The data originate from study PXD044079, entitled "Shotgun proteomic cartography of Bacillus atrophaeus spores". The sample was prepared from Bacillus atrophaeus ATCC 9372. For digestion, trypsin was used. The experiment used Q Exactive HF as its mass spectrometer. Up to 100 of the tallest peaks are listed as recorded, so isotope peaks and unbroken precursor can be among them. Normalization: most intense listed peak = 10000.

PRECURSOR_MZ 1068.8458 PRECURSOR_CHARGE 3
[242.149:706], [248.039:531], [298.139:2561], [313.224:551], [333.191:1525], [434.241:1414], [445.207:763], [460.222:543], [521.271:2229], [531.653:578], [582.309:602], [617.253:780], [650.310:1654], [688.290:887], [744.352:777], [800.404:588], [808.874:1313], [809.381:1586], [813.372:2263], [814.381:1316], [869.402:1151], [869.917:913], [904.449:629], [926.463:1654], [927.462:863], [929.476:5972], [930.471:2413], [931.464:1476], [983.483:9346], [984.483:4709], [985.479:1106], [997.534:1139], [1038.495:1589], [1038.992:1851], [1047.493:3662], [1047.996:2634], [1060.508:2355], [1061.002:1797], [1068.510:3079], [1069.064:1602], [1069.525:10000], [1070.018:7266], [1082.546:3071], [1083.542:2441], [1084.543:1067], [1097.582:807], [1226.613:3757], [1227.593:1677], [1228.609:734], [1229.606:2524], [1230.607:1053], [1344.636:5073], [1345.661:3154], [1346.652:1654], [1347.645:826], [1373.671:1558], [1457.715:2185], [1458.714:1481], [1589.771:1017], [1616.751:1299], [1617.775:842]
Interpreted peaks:
333.19 y2
434.24 y3
521.27 y4
650.31 y5
813.37 y6
926.46 y7
983.48 y8
1082.55 y9
1229.61 y10
1344.64 y11
1457.72 y12
313.22 b3
929.48 b8
1097.58 b10
1226.61 b11
1373.67 b12
744.35 b14(2+)
1616.75 b15
808.87 b15(2+)
298.14 int(EPA)
445.21 int(PAEF)
809.38 b15(2+) isotope
814.38 y6 isotope
927.46 y7 isotope
984.48 y8 isotope
985.48 y8 2nd isotope
1083.54 y9 isotope
1084.54 y9 2nd isotope
1230.61 y10 isotope
1458.71 y12 isotope
Rank 1: KALLENMEPAEFGGEMIDFVGLYESTWK
Estimated confidence: 99%
Molecular formula: C146H218N32O45S2
Calculated mass: 3203.5195 Da
Mass error: -1.2 ppm
Intensity explained: 54%
Backbone bonds with an ion: 18 of 27
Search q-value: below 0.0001
From protein: Cysteine desulfurase (BATR1942_14260, A0ABM5M154)
Protein positions: 238-265
Protein's organism: Bacillus atrophaeus